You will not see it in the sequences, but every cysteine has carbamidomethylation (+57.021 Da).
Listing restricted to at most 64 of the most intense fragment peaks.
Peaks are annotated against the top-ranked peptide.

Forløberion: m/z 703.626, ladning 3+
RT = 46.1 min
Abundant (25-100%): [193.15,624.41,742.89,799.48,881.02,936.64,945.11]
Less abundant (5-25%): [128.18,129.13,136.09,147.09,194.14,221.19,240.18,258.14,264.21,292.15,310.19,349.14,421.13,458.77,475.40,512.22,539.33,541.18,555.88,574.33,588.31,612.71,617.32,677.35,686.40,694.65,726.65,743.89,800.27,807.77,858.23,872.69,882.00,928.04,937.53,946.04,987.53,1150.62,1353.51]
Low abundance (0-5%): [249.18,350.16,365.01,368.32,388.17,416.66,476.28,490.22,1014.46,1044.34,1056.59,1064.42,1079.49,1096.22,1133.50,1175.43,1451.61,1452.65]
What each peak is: [(147.09, "y1 +K"), (310.19, "y2 +Y"), (475.40, "y7 2+"), (1064.42, "y8 +D"), (612.71, "y9 2+ +C"), (1353.51, "y10 +E"), (677.35, "y10 2+"), (742.89, "y11 2+ +M"), (799.48, "y12 2+ +I"), (881.02, "y13 2+ +Y"), (945.11, "y14 2+ +Q"), (221.19, "b2 +GY"), (349.14, "b3 +Q"), (512.22, "b4 +Y"), (129.13, "y1-H2O"), (292.15, "y2-H2O"), (421.13, "y3-H2O"), (624.41, "y14-H2O 3+"), (193.15, "a2"), (136.09, "imm Y"), (350.16, "b3 13C")]
Proposed peptide: GYQYIMECDRHCGEYK (prob. 99%)
Elemental formula: C89H129N25O29S3
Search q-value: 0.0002
Source protein: Beta-crystallin A4 (cryba4, Q52JI7)
Protein positions: 159-174
Residues whose order the peaks leave open: G1-Y2, R10-E14

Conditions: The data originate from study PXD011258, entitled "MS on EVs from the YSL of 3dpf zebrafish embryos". The sample was taken from Danio rerio. Sample details: material: extracellular vesicles. The digesting enzyme was trypsin. Acquired on LTQ Orbitrap with HCD. The fragment scans are low resolution (about ±0.5 m/z).